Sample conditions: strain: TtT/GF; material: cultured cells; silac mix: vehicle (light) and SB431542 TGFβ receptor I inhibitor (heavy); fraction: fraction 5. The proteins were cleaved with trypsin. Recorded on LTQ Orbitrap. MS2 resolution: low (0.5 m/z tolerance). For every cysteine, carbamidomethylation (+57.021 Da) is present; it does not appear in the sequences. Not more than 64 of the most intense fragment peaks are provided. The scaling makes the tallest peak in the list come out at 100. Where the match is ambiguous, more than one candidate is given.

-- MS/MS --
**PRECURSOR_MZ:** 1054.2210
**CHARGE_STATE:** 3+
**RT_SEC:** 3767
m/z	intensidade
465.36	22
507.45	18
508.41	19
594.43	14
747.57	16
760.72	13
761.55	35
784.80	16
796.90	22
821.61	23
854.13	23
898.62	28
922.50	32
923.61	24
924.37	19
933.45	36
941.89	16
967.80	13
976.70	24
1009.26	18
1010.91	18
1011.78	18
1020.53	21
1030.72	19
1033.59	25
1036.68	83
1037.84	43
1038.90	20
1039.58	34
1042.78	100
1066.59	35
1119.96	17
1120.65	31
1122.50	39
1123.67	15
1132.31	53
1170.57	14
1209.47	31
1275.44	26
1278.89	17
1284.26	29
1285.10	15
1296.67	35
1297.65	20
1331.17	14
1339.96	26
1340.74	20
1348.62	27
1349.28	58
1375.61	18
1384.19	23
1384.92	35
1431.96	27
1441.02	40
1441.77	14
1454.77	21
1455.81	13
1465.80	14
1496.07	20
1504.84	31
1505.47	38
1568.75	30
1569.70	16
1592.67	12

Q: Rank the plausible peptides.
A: K[+6.0201]PTPIQLNPAPDGSAVNGTSSAETNLEALQK[+6.0201]
Certainty: 0.99

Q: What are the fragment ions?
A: {"465.36": "y4+", "594.43": "y5+", "747.57": "b15++", "784.80": "y15++", "796.90": "b16++", "854.13": "b17++", "898.62": "b8+", "922.50": "y8+", "923.61": "y8+ isotope", "933.45": "b19++", "941.89": "y19++", "976.70": "b20++", "1033.59": "y9-H2O+", "1066.59": "b10+", "1119.96": "b23++", "1122.50": "y10+", "1123.67": "y10+ isotope", "1132.31": "y23++", "1170.57": "b24++", "1209.47": "y11+", "1284.26": "b26++", "1296.67": "y12+", "1297.65": "y12+ isotope", "1348.62": "b27++", "1375.61": "b28-NH3++ or b28-H2O++", "1384.19": "b28++", "1441.02": "b29++", "1454.77": "y14+", "1455.81": "y14+ isotope", "1504.84": "b30++", "1568.75": "y15+", "1569.70": "y15+ isotope"}

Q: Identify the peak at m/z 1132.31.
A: The peak at m/z 1132.31 is the ion y23++, which here means the last 23 residues (PAPDGSAVNGTSSAETNLEALQK), charge 2+.